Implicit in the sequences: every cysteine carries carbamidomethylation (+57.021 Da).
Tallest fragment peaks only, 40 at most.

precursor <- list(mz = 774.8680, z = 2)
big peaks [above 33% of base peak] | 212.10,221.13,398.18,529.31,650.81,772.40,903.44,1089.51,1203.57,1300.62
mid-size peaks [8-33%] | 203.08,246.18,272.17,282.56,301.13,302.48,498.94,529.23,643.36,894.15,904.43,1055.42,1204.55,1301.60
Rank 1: TFPNWMENPWVK
How sure: 99%
Modifications: none
Chemical formula: C74H101N17O18S
Monoisotopic mass: 1547.7231 Da
Intensity explained: 81%
Bonds covered: 8 of 11
Protein match: Ephrin type-B receptor 2 (EPHB2, P29323)
Protein positions: 126-137
Organism: Homo sapiens
Order taken from the database: T1-F2, P9-W10, V11-K12
Annotated peaks:
246.18 → y(2)
529.31 → y(4)
643.36 → y(5)
772.40 → y(6)
903.44 → y(7)
1089.51 → y(8)
1203.57 → y(9)
1300.62 → y(10)
650.81 → y(10)^2
221.13 → a(2)
212.10 → PN internal
301.13 → NW internal
398.18 → PNW internal

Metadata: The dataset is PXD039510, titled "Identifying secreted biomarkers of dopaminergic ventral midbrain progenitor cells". The sample was prepared from Homo sapiens. Sample details: method: label-free LC-MS/MS, Q Exactive HF-X. The protease here was trypsin. MS2 fragmentation method: HCD.